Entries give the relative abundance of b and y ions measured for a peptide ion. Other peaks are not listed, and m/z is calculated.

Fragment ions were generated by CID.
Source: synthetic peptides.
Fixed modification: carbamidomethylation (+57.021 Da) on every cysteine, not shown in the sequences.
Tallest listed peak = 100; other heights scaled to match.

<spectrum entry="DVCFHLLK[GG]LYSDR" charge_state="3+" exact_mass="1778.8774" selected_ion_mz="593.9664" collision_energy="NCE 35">
<mass_to_charge>175.119 215.103 290.146 327.166 375.133 377.178 443.218 448.235 504.777 522.202 540.241 561.319 564.287 620.829 629.849 653.325 659.261 702.361 703.383 745.877 772.345 783.398 803.390 832.932 885.429 895.463 1008.547 1127.567</mass_to_charge>
<y>2 12 5 2 6 32 3 23 8 29 100 7 49 25 8 53 5 28 24 12 9 79 4 2 55 7 1 1</y>
<label>"y1" "b2" "y2" "y5(2+)" "b3" "y3" "b7(2+)" "y6(2+)" "y7(2+)" "b4" "y4" "y8(2+)" "b8(2+)" "b9(2+)" "y9(2+)" "y5" "b5" "b10(2+)" "y10(2+)" "b11(2+)" "b6" "y11(2+)" "b12(2+)" "y12(2+)" "b7" "y6" "y7" "b8"</label>
</spectrum>

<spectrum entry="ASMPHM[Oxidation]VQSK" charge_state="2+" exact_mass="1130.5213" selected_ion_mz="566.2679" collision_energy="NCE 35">
<mass_to_charge>234.145 362.203 373.187 421.713 461.272 487.233 524.229 530.749 608.307 671.264 745.366 770.332 842.419 898.391 973.459 985.423</mass_to_charge>
<y>3 3 23 100 5 23 4 4 8 3 6 3 41 6 2 4</y>
<label>"y2" "y3" "y6(2+)" "y7(2+)" "y4" "y8(2+)" "b5" "y9(2+)" "y5" "b6" "y6" "b7" "y7" "b8" "y8" "b9"</label>
</spectrum>

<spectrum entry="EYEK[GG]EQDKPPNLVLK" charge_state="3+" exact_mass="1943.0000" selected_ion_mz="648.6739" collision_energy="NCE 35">
<mass_to_charge>260.197 293.113 293.700 342.226 359.265 390.753 422.156 454.800 461.201 472.349 512.313 518.715 576.343 582.762 586.392 631.288 640.864 664.294 683.445 736.836 761.933 780.498 793.336 826.454 842.912 899.455 907.986 908.593 921.395 1023.620 1036.422</mass_to_charge>
<y>9 2 3 1 4 66 16 65 4 3 19 6 38 13 4 53 51 3 24 2 51 100 5 28 26 4 18 7 2 2 5</y>
<label>"y2" "b2" "y5(2+)" "y6(2+)" "y3" "y7(2+)" "b3" "y8(2+)" "b6(2+)" "y4" "y9(2+)" "b7(2+)" "y10(2+)" "b8(2+)" "y5" "b9(2+)" "y11(2+)" "b4" "y6" "b11(2+)" "y12(2+)" "y7" "b5" "y13(2+)" "b13(2+)" "b14(2+)" "y14(2+)" "y8" "b6" "y9" "b7"</label>
</spectrum>

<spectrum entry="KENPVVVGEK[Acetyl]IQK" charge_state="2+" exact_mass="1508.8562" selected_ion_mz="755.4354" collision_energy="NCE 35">
<mass_to_charge>258.145 275.171 372.188 372.716 388.255 412.237 422.250 471.785 476.759 521.319 558.361 561.811 568.309 569.845 618.353 626.867 667.377 682.383 687.404 691.388 744.425 766.446 823.467 843.493 942.562 952.510 1041.630 1122.615 1138.683 1235.699 1252.726 1363.758 1381.769</mass_to_charge>
<y>9 4 15 3 7 4 3 5 3 4 19 4 19 12 5 7 38 8 9 18 100 37 4 94 63 14 10 16 90 32 40 23 26</y>
<label>"b2" "y2" "b3" "y6(2+)" "y3" "b8(2+)" "y7(2+)" "y8(2+)" "b9(2+)" "y9(2+)" "y4" "b10(2+)" "b5" "y10(2+)" "b11(2+)" "y11(2+)" "b6" "b12(2+)" "y5" "y12(2+)" "y6" "b7" "b8" "y7" "y8" "b9" "y9" "b10" "y10" "b11" "y11" "b12" "y12"</label>
</spectrum>

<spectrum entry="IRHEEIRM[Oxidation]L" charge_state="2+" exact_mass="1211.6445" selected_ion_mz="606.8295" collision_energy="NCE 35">
<mass_to_charge>467.764 536.294 541.282 548.323 550.287 665.337 677.365 943.467</mass_to_charge>
<y>38 25 25 75 100 75 12 25</y>
<label>"b7(2+)" "b4" "b8(2+)" "y4" "y8(2+)" "b5" "y5" "y7"</label>
</spectrum>

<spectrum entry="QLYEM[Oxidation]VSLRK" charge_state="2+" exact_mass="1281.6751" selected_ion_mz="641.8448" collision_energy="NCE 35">
<mass_to_charge>242.150 301.703 303.214 375.221 405.213 416.298 439.742 503.330 521.273 534.256 568.792 577.816 602.398 749.434 780.360 878.476 1041.540 1136.577 1154.624</mass_to_charge>
<y>11 6 8 8 8 8 14 33 19 6 33 14 100 22 3 19 33 8 6</y>
<label>"b2" "y5(2+)" "y2" "y6(2+)" "b3" "y3" "y7(2+)" "y4" "y8(2+)" "b4" "b9(2+)" "y9(2+)" "y5" "y6" "b6" "y7" "y8" "b9" "y9"</label>
</spectrum>

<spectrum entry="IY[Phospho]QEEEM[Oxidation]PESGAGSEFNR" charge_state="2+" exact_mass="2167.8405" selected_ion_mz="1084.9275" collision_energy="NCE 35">
<mass_to_charge>357.121 436.230 485.180 565.273 575.760 614.222 649.278 652.305 709.326 713.799 743.265 778.320 780.363 837.385 842.841 872.307 906.871 924.417 1019.343 1028.385 1053.460 1116.396 1150.512 1245.438 1297.548 1332.470 1389.492 1426.590 1460.529 1517.550 1555.633 1604.582 1684.676 1733.625 1880.693 1994.736</mass_to_charge>
<y>3 5 7 5 1 8 2 7 23 1 10 1 7 24 2 14 11 22 53 15 58 1 100 10 21 5 3 10 9 3 5 1 3 3 2 2</y>
<label>"b2" "y3" "b3" "y4" "y11(2+)" "b4" "y12(2+)" "y5" "y6" "y13(2+)" "b5" "y14(2+)" "y7" "y8" "y15(2+)" "b6" "y16(2+)" "y9" "b7" "y17(2+)" "y10" "b8" "y11" "b9" "y12" "b10" "b11" "y13" "b12" "b13" "y14" "b14" "y15" "b15" "b16" "b17"</label>
</spectrum>

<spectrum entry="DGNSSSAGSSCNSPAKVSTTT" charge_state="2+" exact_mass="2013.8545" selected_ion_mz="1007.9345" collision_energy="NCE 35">
<mass_to_charge>322.161 374.131 409.193 461.163 508.261 548.195 583.280 619.232 636.356 676.253 707.393 734.341 754.308 763.285 777.857 803.842 804.446 821.373 847.358 850.317 864.889 891.478 897.882 921.910 948.405 950.421 1124.391 1165.552 1211.423 1252.584 1308.476 1339.616 1379.513 1396.637 1467.674 1507.608 1554.706 1606.676 1641.738 1693.708 1794.756</mass_to_charge>
<y>2 6 9 4 11 7 6 10 30 5 4 1 10 9 12 40 100 21 33 5 21 31 43 63 58 23 19 23 49 36 1 22 30 80 26 33 25 80 12 23 4</y>
<label>"y3" "b4" "y4" "b5" "y5" "b6" "y11(2+)" "b7" "y6" "b8" "y7" "y15(2+)" "b16(2+)" "b9" "y16(2+)" "b17(2+)" "y8" "y17(2+)" "b18(2+)" "b10" "y18(2+)" "y9" "b19(2+)" "y19(2+)" "b20(2+)" "y20(2+)" "b12" "y11" "b13" "y12" "b14" "y13" "b15" "y14" "y15" "b16" "y16" "b17" "y17" "b18" "b19"</label>
</spectrum>

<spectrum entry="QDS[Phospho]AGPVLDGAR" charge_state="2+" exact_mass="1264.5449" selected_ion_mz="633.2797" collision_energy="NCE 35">
<mass_to_charge>244.093 303.178 364.208 392.719 418.204 511.737 531.289 539.150 569.250 727.410 784.431 855.468 1022.467</mass_to_charge>
<y>1 5 1 1 7 1 13 100 2 7 6 2 1</y>
<label>"b2" "y3" "y7(2+)" "y8(2+)" "y4" "y10(2+)" "y5" "b5" "y11(2+)" "y7" "y8" "y9" "y10"</label>
</spectrum>